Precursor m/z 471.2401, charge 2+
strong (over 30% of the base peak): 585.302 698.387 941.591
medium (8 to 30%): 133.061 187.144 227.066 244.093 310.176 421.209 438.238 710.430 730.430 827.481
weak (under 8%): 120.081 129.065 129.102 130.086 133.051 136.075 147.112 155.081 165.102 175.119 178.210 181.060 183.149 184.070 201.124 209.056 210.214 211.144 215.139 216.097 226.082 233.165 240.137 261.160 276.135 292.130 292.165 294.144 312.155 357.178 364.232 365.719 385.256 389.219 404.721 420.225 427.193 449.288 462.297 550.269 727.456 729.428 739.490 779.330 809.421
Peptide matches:
#1 DQLFQYK (98%)
PTMs: none; Chemical formula: C44H64N10O13; Precursor error: +0.2 ppm; Explained intensity: 41%; Bond coverage: 5 of 6; Observed mass: 940.466 Da; Residues whose order the peaks leave open: D1-Q2
Assigned peaks:
mz,ion
120.08,imm(F)
129.10,y(1)-H2O+
130.09,y(1)-NH3+
136.08,imm(Y)
147.11,y(1)+
216.10,a(2)+
226.08,b(2)-H2O+
227.07,b(2)-NH3+
244.09,b(2)+
292.17,y(2)-H2O+
310.18,y(2)+
357.18,b(3)+
389.22,QLF internal
420.23,y(3)-H2O+
421.21,y(3)-NH3+
438.24,y(3)+
585.30,y(4)+
698.39,y(5)+
809.42,y(6)-NH3+

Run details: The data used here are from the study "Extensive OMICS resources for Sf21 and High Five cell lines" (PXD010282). The study covers Spodoptera frugiperda and Trichoplusia ni. Recorded for this sample: strain: High Five; material: cells; extract: tryptic peptides, high pH reversed-phase prefractionated; method: MaxQuant Andromeda peak list, HCD FTMS. Protease for the digest: trypsin. The peak lists were processed by MaxQuant, which moves fragments of known charge to their 1+ m/z.